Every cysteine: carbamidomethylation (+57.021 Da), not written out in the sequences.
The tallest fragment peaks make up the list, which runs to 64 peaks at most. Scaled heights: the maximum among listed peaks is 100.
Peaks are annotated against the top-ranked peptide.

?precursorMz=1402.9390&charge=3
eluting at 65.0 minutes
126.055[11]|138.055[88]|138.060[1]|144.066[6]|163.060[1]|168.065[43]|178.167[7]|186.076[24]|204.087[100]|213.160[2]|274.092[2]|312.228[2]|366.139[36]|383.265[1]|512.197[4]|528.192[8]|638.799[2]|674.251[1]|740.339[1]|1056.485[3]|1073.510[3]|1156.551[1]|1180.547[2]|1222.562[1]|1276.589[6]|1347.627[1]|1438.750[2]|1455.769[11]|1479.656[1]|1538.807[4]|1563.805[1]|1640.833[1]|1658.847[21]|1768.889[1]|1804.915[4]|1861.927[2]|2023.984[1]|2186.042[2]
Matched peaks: 1073.510: y10, 213.160: b2, 312.228: b3, 383.265: b4, 1056.485: y10-17, 138.055: HexNAc fragment, 144.066: HexNAc fragment, 168.065: HexNAc-2H2O, 186.076: HexNAc-H2O, 204.087: HexNAc, 366.139: HexHexNAc, 512.197: HexHexNAcFuc, 528.192: Hex2HexNAc, 1455.769: Y0, 1658.847: Y1, 1804.915: Y1+Fuc, 1861.927: Y2, 2023.984: Y3, 2186.042: Y4
Shortlist:
  VLVAPPSEEANTTK plus an N-glycan near 2750 Da; its composition is open, taking the precursor as the M+1 isotope peak [0.90]
Neutral mass: 4205.795 Da

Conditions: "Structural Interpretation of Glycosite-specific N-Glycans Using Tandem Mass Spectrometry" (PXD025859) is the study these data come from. The sample: organism: Mus musculus; material: brain; treatment: untreated; extract: C18 desalting, MAX then HILIC glycopeptide enrichment. The peptides result from digestion with trypsin. Fragmentation was carried out by HCD, with Orbitrap Fusion Lumos as the instrument.